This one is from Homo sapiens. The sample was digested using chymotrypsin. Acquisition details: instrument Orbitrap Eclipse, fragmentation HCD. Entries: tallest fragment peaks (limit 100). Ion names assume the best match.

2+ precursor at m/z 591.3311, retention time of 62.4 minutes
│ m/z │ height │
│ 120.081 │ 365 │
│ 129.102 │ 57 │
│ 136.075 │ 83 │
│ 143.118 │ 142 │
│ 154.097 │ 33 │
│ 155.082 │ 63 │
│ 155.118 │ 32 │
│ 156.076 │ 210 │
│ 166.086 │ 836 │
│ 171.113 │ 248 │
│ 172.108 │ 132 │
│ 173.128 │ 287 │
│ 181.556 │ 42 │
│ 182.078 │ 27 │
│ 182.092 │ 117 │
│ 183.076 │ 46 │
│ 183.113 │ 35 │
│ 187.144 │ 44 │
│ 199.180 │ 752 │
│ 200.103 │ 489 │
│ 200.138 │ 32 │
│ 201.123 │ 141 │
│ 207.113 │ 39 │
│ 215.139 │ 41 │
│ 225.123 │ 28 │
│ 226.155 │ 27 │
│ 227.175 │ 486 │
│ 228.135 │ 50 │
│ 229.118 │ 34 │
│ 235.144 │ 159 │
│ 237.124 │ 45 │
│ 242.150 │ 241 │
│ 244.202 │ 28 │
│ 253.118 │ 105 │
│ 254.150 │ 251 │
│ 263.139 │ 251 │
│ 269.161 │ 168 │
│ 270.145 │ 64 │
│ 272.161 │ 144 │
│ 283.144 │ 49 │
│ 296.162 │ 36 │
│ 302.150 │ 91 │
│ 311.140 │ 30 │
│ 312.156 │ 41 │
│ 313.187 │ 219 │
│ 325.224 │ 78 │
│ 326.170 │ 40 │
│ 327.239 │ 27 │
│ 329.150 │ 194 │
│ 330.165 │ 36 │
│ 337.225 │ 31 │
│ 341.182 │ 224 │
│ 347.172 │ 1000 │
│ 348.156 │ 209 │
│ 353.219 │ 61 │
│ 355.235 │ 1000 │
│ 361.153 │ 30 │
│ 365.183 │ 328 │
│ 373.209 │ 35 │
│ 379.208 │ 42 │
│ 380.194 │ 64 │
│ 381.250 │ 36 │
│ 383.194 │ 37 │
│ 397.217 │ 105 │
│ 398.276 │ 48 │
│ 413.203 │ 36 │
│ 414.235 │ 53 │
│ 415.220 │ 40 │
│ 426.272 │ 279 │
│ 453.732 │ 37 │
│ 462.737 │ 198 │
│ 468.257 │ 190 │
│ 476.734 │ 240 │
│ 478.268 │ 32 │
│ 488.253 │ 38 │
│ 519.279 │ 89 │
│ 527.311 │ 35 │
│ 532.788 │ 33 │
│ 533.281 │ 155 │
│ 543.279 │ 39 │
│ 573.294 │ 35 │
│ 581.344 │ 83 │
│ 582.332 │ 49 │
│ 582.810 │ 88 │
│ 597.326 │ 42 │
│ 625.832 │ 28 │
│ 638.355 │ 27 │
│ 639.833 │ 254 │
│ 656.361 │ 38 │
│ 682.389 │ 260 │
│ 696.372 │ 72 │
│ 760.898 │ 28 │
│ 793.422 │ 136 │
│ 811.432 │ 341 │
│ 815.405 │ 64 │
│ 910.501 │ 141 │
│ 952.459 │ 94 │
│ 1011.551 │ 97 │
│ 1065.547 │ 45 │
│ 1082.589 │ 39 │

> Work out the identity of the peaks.
y1 +H = 156.076 | y2 +L = 269.161 | y3 +Q = 397.217 | y4 +A = 468.257 | y5 +L = 581.344 | y6 +T = 682.389 | y7 +E = 811.432 | y8 +V = 910.501 | y9 +T = 1011.551 | y10 +A = 1082.589 | b2 +VA = 171.113 | b3 +T = 272.161 | y3-H2O = 379.208 | y3-NH3 = 380.194 | y7-H2O = 793.422 | y10-NH3 = 1065.547 | y10-H2O^2 = 532.788 | y10-NH3^2 = 533.281 | b3-H2O = 254.150 | b4-H2O = 353.219 | a2 = 143.118 | precursor-H2O^2 = 582.332 | precursor-NH3^2 = 582.810 | int TVE-H2O = 312.156 | int LAQ = 313.187 | int TVE = 330.165 | int TLAQ = 414.235 | int ETLA = 415.220 | int LAQL = 426.272

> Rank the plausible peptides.
- VATVETLAQLH - confident, 99%